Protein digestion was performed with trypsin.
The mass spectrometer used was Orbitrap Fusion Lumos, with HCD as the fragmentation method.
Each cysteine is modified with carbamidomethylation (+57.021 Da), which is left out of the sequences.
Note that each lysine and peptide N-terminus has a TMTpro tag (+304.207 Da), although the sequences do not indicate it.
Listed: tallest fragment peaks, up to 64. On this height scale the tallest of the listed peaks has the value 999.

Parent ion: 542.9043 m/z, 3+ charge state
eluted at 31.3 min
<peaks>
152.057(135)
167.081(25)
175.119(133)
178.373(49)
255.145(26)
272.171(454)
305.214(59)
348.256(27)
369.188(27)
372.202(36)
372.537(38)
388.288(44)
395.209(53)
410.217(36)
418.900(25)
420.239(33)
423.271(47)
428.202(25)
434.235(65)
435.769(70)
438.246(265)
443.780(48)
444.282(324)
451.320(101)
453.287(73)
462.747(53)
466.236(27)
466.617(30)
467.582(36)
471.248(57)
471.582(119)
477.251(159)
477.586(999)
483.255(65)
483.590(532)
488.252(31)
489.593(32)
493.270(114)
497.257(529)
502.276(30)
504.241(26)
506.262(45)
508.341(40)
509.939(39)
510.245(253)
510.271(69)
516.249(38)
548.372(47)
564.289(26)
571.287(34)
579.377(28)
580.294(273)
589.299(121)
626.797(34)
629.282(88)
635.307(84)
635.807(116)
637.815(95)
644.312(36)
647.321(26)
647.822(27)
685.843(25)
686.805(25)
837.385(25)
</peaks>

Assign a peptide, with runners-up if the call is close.
YRNEGS[+79.9663]PS[+79.9663]PR, 0.99

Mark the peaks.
{"y1": 175.12, "y2": 272.17, "b4 2+": 434.24, "b5 2+": 462.75, "y2-NH3": 255.15, "y4-H3PO4": 438.25, "b6-H3PO4 2+": 497.26, "b8-H3PO4 2+": 629.28, "prec-H3PO4 3+": 510.25, "tag ion": 305.21}

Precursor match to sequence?
The error is -0.9 ppm, given a calculated m/z of 542.9048.

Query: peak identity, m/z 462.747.
m/z: 462.747 | Ion: b5 2+ | Description: the first 5 residues (YRNEG), charge 2+

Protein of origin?
Zinc finger CCCH domain-containing protein 13 (Zc3h13, E9Q784), residues 902 to 911.